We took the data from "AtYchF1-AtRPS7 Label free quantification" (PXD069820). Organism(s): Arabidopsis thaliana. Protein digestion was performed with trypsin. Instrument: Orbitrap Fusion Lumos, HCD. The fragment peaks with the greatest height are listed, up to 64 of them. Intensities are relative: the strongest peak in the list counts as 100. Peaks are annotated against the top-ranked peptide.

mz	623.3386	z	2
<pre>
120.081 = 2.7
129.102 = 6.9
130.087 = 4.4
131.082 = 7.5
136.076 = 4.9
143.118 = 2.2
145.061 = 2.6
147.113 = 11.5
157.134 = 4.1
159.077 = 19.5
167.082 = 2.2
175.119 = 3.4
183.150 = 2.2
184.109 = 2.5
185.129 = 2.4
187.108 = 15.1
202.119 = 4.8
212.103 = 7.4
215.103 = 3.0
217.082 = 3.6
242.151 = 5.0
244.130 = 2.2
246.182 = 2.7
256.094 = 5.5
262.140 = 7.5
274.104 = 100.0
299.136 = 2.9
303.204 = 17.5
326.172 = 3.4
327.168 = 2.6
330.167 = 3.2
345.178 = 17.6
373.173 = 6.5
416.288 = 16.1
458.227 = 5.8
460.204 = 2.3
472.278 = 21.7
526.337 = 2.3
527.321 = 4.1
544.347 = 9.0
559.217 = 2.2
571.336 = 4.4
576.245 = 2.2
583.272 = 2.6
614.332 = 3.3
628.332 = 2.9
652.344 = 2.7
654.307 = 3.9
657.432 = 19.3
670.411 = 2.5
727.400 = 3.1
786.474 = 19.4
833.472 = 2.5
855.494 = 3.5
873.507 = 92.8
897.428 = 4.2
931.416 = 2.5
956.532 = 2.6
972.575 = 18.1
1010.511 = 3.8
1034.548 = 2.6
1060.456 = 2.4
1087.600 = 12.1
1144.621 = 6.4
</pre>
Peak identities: 147.11 -> y1, 246.18 -> y2, 303.20 -> y3, 416.29 -> y4, 544.35 -> y5, 657.43 -> y6, 786.47 -> y7, 873.51 -> y8, 972.58 -> y9, 1087.60 -> y10, 1144.62 -> y11, 159.08 -> b2, 274.10 -> b3, 373.17 -> b4, 460.20 -> b5, 129.10 -> y1-18, 130.09 -> y1-17, 527.32 -> y5-17, 855.49 -> y8-18, 256.09 -> b3-18, 131.08 -> a2, 345.18 -> a4, 614.33 -> prec-18^2+, 187.11 -> internal VS, 215.10 -> internal DV, 217.08 -> internal SE, 242.15 -> internal LQ, 330.17 -> internal SEL, 458.23 -> internal SELQ
Match: TGDVSELQIGVK, high, 99%
PTMs: none; Formula: C53H92N14O20; Share of listed intensity explained: 77%; Stretches of unproven order: none